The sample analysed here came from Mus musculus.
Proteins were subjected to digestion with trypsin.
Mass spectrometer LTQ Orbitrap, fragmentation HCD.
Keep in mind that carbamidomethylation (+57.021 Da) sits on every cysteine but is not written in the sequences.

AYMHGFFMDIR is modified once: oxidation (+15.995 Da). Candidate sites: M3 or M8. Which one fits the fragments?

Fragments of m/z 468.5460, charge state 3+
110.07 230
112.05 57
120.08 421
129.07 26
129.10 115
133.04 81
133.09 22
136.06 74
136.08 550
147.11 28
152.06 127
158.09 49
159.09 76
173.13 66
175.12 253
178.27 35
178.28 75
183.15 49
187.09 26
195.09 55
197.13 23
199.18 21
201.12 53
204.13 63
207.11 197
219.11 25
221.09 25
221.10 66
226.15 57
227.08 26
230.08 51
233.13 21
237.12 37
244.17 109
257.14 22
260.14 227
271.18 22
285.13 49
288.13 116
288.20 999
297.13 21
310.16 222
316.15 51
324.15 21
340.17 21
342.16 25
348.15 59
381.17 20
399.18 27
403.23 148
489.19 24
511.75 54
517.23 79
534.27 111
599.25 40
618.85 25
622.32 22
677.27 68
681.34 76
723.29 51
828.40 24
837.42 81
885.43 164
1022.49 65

The modification is on M3: AYM[+15.9949]HGFFMDIR. The assignment to M3 agrees with y4 at 534.27, y5 at 681.34 and y7 at 885.43, while the assignment to M8 does not.

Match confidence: almost certain
Identified fragments: 288.20 y2; 136.08 imm. Y; 120.08 imm. F; 175.12 y1; 110.07 imm. H; 207.11 a2; 885.43 y7; 403.23 y3; 534.27 y4; 681.34 y5; 1022.49 y8; 195.09 int HG; 511.75 y8^2; 723.29 b6; 158.09 y1-NH3; 342.16 int HGF; 828.40 y6; 489.19 int M[+15.9949]HGF; 271.18 y2-NH3